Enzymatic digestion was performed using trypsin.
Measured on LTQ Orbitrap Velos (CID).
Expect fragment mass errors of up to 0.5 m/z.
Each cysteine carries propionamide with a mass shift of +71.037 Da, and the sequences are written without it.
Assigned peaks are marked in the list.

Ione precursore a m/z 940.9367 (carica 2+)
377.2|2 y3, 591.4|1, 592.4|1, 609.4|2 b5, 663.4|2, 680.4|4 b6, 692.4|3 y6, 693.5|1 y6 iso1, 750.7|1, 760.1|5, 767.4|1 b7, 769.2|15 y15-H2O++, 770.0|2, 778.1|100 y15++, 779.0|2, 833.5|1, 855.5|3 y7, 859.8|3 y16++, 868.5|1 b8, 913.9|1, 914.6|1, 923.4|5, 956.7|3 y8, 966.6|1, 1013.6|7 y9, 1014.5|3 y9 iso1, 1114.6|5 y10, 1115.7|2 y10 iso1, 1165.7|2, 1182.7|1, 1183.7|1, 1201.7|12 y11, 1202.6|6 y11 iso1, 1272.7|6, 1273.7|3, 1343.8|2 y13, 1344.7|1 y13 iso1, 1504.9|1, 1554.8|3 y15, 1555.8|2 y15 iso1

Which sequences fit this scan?
YYPNAASTGTYTTLSDR
Chance of being right: 99%

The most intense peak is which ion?
It is y15++ at m/z 778.1: the last 15 residues (PNAASTGTYTTLSDR), charge 2+.

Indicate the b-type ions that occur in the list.
b5, b6, b7 and b8.